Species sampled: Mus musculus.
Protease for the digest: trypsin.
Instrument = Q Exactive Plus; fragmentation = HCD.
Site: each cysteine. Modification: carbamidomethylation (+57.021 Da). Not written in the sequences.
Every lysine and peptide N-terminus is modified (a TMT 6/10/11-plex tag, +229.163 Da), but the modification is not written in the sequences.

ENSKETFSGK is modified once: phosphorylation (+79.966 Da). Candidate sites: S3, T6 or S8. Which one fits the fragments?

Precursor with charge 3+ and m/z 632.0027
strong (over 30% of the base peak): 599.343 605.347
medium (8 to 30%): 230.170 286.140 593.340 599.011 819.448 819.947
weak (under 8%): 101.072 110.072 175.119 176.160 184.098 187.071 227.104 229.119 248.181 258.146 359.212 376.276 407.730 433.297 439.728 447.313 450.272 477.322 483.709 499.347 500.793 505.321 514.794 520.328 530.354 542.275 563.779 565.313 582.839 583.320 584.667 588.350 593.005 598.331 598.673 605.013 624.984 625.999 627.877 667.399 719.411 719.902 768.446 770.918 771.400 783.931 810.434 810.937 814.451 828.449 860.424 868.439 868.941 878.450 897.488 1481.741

So it is S3: ENS(ph)KETFSGK. The observation of b5²⁺ at 563.779, y7²⁺ at 627.877 and y5 at 768.446 is consistent with S3 and inconsistent with T6. Agreement with y3 at 520.328, y7²⁺ at 627.877 and y5 at 768.446 is found for S3 but not for S8.

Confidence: confident
Peak assignments: precursor-H3PO4³⁺ = 599.343 | intact tag = 230.170 | precursor-H2O³⁺ = 625.999 | y1 = 376.276 | y5 = 768.446 | y3 = 520.328 | y7²⁺ = 627.877 | b3-H3PO4 = 542.275 | y9-H3PO4²⁺ = 719.411 | b1 = 359.212 | y2 = 433.297 | y4 = 667.399 | b5²⁺ = 563.779 | b5-H3PO4²⁺ = 514.794 | b4-H3PO4²⁺ = 450.272 | b6-H3PO4²⁺ = 565.313 | y6 = 897.488